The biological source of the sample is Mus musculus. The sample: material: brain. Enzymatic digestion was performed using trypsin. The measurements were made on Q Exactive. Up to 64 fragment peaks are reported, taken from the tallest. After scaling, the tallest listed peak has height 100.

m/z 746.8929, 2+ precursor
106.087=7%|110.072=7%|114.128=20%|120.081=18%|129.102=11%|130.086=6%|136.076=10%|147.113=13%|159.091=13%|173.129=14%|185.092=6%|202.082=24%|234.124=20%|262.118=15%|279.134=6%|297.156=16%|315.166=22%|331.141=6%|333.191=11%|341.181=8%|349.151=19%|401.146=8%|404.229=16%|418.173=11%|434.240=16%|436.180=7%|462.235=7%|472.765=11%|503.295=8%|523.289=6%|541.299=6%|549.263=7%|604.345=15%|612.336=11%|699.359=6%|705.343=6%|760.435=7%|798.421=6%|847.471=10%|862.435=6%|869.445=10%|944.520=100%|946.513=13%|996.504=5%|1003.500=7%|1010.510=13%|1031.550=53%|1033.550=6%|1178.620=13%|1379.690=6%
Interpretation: ISNFSPSGVTVAWK (0.99)
Mods: none | Precursor mass error: -0.6 ppm | Explained intensity: 75% | Backbone bonds with an ion: 11 of 13 | Measured neutral mass: 1491.771 Da | Stretches of unproven order: S2-N3, G8-V9
Matched peaks: y1 at 147.113, y2 at 333.191, y3 at 404.229, y4 at 503.295, y5 at 604.345, y7 at 760.435, y8 at 847.471, y9 at 944.520, y9++ at 472.765, y10 at 1031.550, y11 at 1178.620, y13 at 1379.690, b3 at 315.166, b4 at 462.235, b5 at 549.263, y1-H2O at 129.102, y1-NH3 at 130.086, b3-H2O at 297.156, a2 at 173.129, a4 at 434.240, SP internal at 185.092, SN internal at 202.082, NF-CO internal at 234.124, NF internal at 262.118, SNF-H2O internal at 331.141, PSGV internal at 341.181, SNF internal at 349.151, SNFS internal at 436.180, PSGVTV internal at 541.299, immonium F at 120.081, immonium W at 159.091